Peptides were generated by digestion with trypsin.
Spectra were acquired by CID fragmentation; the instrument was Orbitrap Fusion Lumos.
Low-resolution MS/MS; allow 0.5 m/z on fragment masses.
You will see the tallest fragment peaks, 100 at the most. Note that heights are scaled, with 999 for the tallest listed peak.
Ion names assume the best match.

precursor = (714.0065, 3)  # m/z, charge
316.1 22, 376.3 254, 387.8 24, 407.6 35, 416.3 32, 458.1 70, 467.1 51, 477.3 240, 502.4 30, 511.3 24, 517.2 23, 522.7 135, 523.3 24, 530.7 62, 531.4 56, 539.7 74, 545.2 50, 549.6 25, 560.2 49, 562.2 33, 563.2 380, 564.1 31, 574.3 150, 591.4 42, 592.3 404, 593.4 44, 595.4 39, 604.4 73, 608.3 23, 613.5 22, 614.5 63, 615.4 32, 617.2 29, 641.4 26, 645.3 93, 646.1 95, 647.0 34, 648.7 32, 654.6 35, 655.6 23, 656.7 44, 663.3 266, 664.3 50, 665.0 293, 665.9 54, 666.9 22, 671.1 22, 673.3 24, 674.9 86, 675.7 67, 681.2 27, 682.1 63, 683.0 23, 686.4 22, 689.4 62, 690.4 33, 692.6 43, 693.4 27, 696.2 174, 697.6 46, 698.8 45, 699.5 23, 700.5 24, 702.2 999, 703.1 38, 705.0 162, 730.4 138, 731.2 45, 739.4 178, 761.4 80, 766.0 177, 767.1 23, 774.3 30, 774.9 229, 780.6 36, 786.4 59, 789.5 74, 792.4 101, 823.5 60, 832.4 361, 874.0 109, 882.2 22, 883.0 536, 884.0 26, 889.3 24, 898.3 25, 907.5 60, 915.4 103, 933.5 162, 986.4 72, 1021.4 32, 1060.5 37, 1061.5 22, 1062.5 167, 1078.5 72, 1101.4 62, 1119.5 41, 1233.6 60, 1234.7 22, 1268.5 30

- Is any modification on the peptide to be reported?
  The answer is yes: a TMT 6/10/11-plex tag on the N-terminus and a TMT 6/10/11-plex tag on K16.

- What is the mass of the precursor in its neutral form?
  2138.998 Da, obtained as 3 × (m/z − 1.00728).

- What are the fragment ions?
  y1+ = 376.3; y2+ = 477.3; b8-H2O++ = 522.7; y8++ = 539.7; b3-H2O+ = 545.2; b3+ = 563.2; b3+ isotope = 564.1; y3-H2O+ = 574.3; y3+ = 592.3; y3+ isotope = 593.4; y9++ = 604.4; y4-H2O+ = 645.3; y4+ = 663.3; y4+ isotope = 664.3; b11++ = 674.9; b12-H2O++ = 730.4; b12++ = 739.4; b5+ = 761.4; b13-H2O++ = 766.0; b13++ = 774.9; y13++ = 789.5; y5+ = 792.4; b14++ or b6+ = 832.4; b15-H2O++ = 874.0; b15++ = 883.0; b7-H2O+ = 915.4; b7+ = 933.5; y7+ = 1021.4; b8+ = 1062.5; y8+ = 1078.5; b9+ = 1119.5; b10+ = 1233.6; b10+ isotope = 1234.7

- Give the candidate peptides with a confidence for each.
  [TMT6plex]-DSMPTATEGNDEADTK[TMT6plex], confident

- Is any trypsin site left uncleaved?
  Missed cleavages: none.

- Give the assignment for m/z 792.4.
  The signal at m/z 792.4 corresponds to y5+, namely the last 5 residues (EADTK), charge 1+.

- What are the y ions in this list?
  y1, y2, y3, y4, y5, y7, y8, y9 and y13.